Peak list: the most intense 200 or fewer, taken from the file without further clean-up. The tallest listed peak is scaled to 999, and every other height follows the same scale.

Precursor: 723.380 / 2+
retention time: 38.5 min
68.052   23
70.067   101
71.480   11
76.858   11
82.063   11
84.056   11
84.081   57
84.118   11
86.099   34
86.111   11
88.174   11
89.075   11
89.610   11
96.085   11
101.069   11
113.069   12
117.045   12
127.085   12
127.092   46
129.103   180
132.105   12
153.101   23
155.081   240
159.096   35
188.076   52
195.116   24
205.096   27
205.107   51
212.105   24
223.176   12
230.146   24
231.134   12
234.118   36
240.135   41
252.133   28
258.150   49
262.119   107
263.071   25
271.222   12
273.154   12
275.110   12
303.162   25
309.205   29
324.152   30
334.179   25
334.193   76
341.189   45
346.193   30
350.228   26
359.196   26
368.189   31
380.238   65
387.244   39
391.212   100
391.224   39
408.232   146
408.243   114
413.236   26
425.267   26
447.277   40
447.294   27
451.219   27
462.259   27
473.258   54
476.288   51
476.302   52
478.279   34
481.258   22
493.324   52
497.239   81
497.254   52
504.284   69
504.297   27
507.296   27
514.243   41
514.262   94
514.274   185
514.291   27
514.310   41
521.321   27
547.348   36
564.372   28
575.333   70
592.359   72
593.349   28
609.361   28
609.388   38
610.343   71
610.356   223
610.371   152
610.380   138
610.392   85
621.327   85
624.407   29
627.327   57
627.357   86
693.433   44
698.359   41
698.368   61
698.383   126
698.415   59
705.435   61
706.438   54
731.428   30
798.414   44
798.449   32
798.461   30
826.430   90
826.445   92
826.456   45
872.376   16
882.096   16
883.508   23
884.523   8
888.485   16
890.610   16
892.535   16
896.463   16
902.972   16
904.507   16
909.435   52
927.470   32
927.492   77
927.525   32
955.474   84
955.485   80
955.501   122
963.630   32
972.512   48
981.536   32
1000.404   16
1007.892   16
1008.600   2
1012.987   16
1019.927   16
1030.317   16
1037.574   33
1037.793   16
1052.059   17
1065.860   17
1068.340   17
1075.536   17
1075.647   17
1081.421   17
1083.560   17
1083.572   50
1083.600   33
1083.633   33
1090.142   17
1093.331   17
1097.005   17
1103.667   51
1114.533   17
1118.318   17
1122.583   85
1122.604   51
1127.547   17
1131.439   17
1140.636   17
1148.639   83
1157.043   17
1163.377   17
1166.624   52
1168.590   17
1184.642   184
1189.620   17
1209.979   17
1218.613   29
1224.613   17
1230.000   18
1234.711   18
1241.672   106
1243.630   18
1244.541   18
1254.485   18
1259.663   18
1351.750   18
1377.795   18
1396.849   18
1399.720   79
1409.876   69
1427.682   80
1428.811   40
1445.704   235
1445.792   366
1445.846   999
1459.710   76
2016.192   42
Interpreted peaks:
m/z 205.096: y1
m/z 262.119: y2
m/z 514.262: b4
m/z 627.357: b5
m/z 698.383: b6
m/z 826.445: b7
m/z 955.485: b8
m/z 1083.572: b9
m/z 1184.642: b10
m/z 621.327: b11^2
m/z 473.258: y4-18
m/z 497.239: b4-17
m/z 341.189: b6-17^2
m/z 1166.624: b10-18
m/z 1224.613: b11-17
m/z 798.449: a7
m/z 927.492: a8
m/z 84.081: Imm-K-17
m/z 86.099: Imm-L/I
Top candidate: RELDLAQEKTGW 99%
PTMs: none
Calculated mass: 1444.7310 Da
Intensity explained: 14%
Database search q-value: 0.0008
From protein: Phosphatidylinositol 4-phosphate 3-kinase C2 domain-containing subunit beta (PIK3C2B, O00750)
Location: 1612-1623
Taxon: Homo sapiens

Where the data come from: In terms of species, the sample is from Homo sapiens. No protease was added before measurement. Instrument used: TripleTOF 5600.